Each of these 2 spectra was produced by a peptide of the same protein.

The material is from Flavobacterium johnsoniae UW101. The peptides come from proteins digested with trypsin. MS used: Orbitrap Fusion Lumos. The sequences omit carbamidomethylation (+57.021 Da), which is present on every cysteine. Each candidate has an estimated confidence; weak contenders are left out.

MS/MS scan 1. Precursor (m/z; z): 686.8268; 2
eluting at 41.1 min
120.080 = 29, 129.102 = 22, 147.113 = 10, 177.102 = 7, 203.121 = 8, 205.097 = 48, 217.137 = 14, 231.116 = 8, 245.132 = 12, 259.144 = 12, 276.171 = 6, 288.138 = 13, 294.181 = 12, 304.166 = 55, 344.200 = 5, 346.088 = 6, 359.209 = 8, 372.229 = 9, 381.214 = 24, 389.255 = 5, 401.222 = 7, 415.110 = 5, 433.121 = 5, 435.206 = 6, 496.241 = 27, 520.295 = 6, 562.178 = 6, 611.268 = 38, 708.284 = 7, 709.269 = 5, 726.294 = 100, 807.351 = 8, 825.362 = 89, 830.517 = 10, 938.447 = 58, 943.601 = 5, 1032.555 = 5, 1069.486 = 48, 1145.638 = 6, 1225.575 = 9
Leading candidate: FGVMLVN(deam)DDSFK
Confidence: 99%
Other candidates: none found
Ions assigned:
120.080 → immonium F
129.102 → y1-H2O
147.113 → y1
177.102 → a2
203.121 → int. VM-CO
205.097 → b2
217.137 → int. ML-CO
231.116 → int. VM
245.132 → int. ML
276.171 → a3
288.138 → int. GVM
294.181 → y2
304.166 → b3
344.200 → int. VML
346.088 → int. N(deam)DD
381.214 → y3
401.222 → int. GVML
433.121 → int. N(deam)DDS
435.206 → b4
496.241 → y4
611.268 → y5
708.284 → y6-H2O
709.269 → y6-NH3
726.294 → y6
807.351 → y7-H2O
825.362 → y7
938.447 → y8
1069.486 → y9
1225.575 → y11

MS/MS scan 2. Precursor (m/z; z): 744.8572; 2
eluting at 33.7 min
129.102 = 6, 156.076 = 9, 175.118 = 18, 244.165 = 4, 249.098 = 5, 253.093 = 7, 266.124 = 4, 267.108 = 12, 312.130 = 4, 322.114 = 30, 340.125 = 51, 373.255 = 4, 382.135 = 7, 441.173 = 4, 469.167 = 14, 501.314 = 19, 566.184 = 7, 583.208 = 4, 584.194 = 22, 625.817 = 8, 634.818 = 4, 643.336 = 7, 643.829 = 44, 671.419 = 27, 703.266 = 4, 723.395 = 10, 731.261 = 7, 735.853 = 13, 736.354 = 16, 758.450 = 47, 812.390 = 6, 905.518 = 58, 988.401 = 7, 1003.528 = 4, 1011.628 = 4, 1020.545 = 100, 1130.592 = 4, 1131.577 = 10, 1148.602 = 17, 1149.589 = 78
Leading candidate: SDHQ(deam)DFSGIGAVVR
Confidence: 99%
Other candidates: none found
Ions assigned:
175.118 → y1
253.093 → int. DH
267.108 → int. HQ(deam)
312.130 → a3
322.114 → b3-H2O
340.125 → b3
373.255 → y3
382.135 → int. DHQ(deam)
441.173 → a4
469.167 → b4
501.314 → y5
566.184 → b5-H2O
584.194 → b5
634.818 → y12-H2O²⁺
643.829 → y12²⁺
671.419 → y7
703.266 → a6
731.261 → b6
735.853 → parent-H2O²⁺
736.354 → parent-H2O²⁺ isotope
758.450 → y8
905.518 → y9
988.401 → b9
1003.528 → y10-NH3
1020.545 → y10
1131.577 → y11-H2O
1149.589 → y11

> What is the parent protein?
RagB/SusD domain protein (Fjoh_4558, A5FB66).

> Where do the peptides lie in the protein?
FGVMLVNDDSFK (252-263), SDHQDFSGIGAVVR (328-341).

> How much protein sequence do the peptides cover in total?
covered=26; length=526 residues; coverage=5%